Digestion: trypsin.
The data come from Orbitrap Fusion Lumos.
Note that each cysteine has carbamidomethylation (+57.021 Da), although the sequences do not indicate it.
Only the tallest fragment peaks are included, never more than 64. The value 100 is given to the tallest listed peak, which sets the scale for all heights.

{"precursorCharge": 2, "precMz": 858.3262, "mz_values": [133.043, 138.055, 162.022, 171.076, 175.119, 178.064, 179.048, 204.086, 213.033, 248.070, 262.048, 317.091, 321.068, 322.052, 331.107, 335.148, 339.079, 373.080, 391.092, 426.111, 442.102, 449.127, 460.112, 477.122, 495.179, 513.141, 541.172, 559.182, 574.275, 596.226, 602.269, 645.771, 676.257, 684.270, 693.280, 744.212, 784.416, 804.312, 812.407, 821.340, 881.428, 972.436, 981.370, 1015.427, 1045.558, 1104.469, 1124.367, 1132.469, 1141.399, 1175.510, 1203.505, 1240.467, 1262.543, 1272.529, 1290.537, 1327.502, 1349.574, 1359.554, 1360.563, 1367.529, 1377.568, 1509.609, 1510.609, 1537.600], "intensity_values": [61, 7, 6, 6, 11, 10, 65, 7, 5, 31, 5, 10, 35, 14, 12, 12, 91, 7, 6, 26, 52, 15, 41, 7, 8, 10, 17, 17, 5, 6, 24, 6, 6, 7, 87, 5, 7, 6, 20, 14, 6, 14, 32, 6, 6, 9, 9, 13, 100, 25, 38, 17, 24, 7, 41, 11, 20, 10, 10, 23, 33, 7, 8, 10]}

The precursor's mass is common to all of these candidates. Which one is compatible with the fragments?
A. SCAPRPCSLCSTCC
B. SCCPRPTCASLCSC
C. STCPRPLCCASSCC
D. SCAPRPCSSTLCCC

The peptide is STCPRPLCCASSCC (C).

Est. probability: 99%
Interpreted peaks: 133.043 is imm. C(cam); 171.076 is b2-18; 179.048 is y1; 321.068 is y2-18; 331.107 is b3-18; 339.079 is y2; 426.111 is y3; 513.141 is y4; 574.275 is a5; 602.269 is b5; 645.771 is b11(2+); 684.270 is y11(2+); 744.212 is y6; 784.416 is a7; 812.407 is b7; 972.436 is b8; 1104.469 is a9; 1132.469 is b9; 1175.510 is a10; 1203.505 is b10; 1262.543 is a11; 1272.529 is b11-18; 1290.537 is b11; 1349.574 is a12; 1359.554 is b12-18; 1360.563 is b12-18 isotope; 1367.529 is y11; 1377.568 is b12; 1509.609 is a13; 1510.609 is a13 isotope; 1537.600 is b13